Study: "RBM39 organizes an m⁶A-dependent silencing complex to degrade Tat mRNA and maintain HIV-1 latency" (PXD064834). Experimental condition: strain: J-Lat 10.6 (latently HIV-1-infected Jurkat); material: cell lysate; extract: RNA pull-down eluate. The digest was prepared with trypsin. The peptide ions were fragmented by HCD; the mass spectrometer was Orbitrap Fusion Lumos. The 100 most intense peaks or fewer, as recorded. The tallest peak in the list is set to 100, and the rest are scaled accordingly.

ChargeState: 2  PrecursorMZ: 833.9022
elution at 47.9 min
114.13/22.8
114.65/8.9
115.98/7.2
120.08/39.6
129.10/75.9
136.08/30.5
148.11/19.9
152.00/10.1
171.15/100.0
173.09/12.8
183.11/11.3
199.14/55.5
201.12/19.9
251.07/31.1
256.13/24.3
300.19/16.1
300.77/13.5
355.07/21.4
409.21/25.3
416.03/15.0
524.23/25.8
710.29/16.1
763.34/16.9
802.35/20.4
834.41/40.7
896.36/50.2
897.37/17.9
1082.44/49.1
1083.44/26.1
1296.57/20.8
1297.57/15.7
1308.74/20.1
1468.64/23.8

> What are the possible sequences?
{"VVTATLWGEDADKFD": "near certain, 99%"}

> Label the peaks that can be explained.
409.21 y3, 524.23 y4, 710.29 y6, 896.36 y8, 1082.44 y9, 1296.57 y11, 199.14 b2, 300.19 b3, 171.15 a2, 173.09 int TA, 183.11 int VT-H2O, 201.12 int VT, 120.08 F immonium, 897.37 y8 M+1, 1083.44 y9 M+1, 1297.57 y11 M+1